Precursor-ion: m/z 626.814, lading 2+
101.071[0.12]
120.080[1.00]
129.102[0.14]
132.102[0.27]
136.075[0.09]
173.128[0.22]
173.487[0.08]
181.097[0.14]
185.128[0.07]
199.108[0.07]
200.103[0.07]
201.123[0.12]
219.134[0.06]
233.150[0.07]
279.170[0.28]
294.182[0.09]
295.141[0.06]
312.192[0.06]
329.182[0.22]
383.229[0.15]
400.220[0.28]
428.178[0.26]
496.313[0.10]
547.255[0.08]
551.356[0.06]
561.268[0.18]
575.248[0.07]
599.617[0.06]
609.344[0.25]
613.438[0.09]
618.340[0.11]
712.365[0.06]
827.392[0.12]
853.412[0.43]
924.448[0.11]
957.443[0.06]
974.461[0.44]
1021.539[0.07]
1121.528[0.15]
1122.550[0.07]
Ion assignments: 132.102 [y1 +L], 279.170 [y2 +F], 853.412 [y7], 924.448 [y8 +A], 201.123 [b2 +SL], 329.182 [b3 +Q], 400.220 [b4 +A], 712.365 [b7 +PSQ], 827.392 [b8 +D], 974.461 [b9 +F], 1121.528 [b10 +F], 173.128 [a2], 200.103 [internal QA], 428.178 [internal PSQD], 575.248 [internal PSQDF], 101.071 [imm. Q], 120.080 [imm. F]
Possible peptides:
1) SLQAPSQDFFL (confident, 99%)
Modified residues: none; Chemical formula: C58H85N13O18; Theoretical neutral mass: 1251.6136 Da; Organism: Homo sapiens; Measured neutral mass: 1251.613 Da; Order not fixed by the main ion series: S1-L2, P5-Q7

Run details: Sample from Homo sapiens. No enzymatic digestion preceded the measurement of these peptides. Mass spectrometer: Orbitrap Fusion. Fragmentation method: HCD.